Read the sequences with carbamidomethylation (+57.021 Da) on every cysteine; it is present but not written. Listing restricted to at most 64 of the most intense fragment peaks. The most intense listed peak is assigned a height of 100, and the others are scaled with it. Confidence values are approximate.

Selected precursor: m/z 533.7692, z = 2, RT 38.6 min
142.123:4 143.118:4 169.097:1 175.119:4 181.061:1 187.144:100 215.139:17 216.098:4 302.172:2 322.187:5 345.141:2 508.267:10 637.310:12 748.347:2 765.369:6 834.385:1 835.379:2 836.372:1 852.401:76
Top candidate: TISQEWFR
P(correct): 99%
Competing matches: none in contention
Error: -0.5 ppm; Intensity explained: 96%
Ion assignments: 187.144 is a2; 852.401 is y6; 215.139 is b2; 637.310 is y4; 508.267 is y3; 765.369 is y5; 322.187 is y2; 175.119 is y1; 216.098 is int(SQ); 835.379 is y6-NH3; 345.141 is int(SQE); 302.172 is b3; 748.347 is y5-NH3; 834.385 is y6-H2O

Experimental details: The sample under study is from Homo sapiens. These are HCD spectra.